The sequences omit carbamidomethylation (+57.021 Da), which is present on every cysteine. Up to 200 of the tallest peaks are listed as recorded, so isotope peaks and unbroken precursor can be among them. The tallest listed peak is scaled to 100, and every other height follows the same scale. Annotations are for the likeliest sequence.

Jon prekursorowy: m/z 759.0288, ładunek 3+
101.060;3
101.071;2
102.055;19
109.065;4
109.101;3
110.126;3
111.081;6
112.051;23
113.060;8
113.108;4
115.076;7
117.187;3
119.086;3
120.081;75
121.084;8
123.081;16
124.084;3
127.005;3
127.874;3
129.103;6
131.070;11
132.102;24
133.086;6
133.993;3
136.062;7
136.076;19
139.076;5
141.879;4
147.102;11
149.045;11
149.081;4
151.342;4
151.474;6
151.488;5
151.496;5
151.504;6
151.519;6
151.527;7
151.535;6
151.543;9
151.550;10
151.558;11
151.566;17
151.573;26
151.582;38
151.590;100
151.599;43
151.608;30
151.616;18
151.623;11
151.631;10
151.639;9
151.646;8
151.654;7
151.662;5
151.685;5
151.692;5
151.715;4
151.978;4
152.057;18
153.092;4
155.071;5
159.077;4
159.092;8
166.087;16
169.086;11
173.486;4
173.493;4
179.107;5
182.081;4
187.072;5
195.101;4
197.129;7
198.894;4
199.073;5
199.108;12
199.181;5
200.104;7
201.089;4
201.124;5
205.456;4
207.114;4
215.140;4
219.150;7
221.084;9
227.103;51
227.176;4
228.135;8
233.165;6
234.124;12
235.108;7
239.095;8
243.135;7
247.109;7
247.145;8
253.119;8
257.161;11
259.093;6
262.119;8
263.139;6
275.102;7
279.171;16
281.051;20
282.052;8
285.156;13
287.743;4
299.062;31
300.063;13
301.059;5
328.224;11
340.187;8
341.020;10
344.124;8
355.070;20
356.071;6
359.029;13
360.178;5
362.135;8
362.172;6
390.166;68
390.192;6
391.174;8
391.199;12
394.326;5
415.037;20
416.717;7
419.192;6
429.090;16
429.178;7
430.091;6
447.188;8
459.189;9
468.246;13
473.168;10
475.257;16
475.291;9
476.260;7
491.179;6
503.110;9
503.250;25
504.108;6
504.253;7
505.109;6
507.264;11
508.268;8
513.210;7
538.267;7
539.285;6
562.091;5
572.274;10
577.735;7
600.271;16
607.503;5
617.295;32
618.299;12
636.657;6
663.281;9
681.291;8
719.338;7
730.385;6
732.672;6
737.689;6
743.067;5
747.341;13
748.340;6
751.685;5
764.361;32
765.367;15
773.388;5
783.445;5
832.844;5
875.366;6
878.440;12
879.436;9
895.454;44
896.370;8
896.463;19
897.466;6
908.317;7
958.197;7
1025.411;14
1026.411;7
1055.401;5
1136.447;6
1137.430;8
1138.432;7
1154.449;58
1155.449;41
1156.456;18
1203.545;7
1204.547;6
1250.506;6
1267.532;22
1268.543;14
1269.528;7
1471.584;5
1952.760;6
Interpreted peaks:
132.10  y1
279.17  y2
895.45  y7
247.15  b2
507.26  b4
896.37  b7
1025.41  b8
1154.45  b9
1267.53  b10
878.44  y7-17
1136.45  b9-18
1137.43  b9-17
1250.51  b10-17
219.15  a2
340.19  internal-IPE
390.17  internal-PEY
391.20  internal-YLN
503.25  internal-IPEY
538.27  internal-YLNF
617.30  internal-PEYLN
764.36  internal-PEYLNF
102.06  Imm-E
120.08  Imm-F
136.08  Imm-Y
121.08  Imm-F M+1
504.25  internal-IPEY M+1
618.30  internal-PEYLN M+1
765.37  internal-PEYLNF M+1
879.44  y7-17 M+1
896.46  y7 M+1
897.47  y7 M+2
1026.41  b8 M+1
1138.43  b9-17 M+1
1155.45  b9 M+1
1156.46  b9 M+2
1268.54  b10 M+1
ID: VFIM[Oxidation]DNCEELIPEYLNFI
How sure: secure
Chemical formula: C104H155N21O32S2 | Share of listed intensity explained: 32% | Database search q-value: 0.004 | Species: Homo sapiens | Cleavage: one end was not made by the enzyme

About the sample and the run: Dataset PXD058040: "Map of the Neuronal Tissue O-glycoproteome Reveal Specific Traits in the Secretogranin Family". Organism: Homo sapiens. Sample details: strain: SH-SY5Y; material: conditioned culture medium (secretome); genotype: wild type; medium: serum-free RPMI. The proteins had been digested by trypsin. Spectra were acquired by HCD fragmentation; the instrument was Orbitrap Fusion.